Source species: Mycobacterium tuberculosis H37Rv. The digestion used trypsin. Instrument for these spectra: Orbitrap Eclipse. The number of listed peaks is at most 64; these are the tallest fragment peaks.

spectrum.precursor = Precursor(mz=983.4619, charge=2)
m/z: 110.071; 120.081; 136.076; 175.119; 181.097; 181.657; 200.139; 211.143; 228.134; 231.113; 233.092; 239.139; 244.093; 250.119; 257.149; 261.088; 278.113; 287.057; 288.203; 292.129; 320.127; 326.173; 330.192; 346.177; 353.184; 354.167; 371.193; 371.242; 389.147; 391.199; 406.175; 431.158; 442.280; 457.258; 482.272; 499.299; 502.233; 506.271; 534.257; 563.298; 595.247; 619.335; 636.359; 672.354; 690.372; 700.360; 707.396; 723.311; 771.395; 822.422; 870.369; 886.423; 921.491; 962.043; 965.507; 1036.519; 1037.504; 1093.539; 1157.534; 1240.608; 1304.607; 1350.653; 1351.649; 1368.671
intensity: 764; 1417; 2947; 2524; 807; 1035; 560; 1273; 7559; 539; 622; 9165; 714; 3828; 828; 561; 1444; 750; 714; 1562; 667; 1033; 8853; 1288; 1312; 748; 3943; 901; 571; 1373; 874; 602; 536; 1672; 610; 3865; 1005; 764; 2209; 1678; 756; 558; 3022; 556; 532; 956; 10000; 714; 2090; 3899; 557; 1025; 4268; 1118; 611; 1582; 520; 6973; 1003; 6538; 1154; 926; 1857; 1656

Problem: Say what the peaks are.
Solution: 175.119 is y1, 288.203 is y2, 506.271 is y4, 563.298 is y5, 700.360 is y6, 771.395 is y7, 886.423 is y8, 1157.534 is y11, 1304.607 is y12, 257.149 is b2, 371.193 is b3, 534.257 is b4, 371.242 is y3-64, 442.280 is y4-64, 499.299 is y5-64, 636.359 is y6-64, 707.396 is y7-64, 822.422 is y8-64, 921.491 is y9-64, 1036.519 is y10-64, 1093.539 is y11-64, 1240.608 is y12-64, 1368.671 is y13-64, 239.139 is b2-18, 353.184 is b3-18, 354.167 is b3-17, 320.127 is internal-FGD, 391.199 is internal-INY, 406.175 is internal-NYQ, 110.071 is H immonium, 120.081 is F immonium, 136.076 is Y immonium

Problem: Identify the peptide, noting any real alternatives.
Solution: [Acetyl]-TINYQFGDVDAHGAM[Oxidation]IR - 99%

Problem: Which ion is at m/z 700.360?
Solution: The m/z 700.360 peak is y6, meaning the last 6 residues (HGAMIR), charge 1+.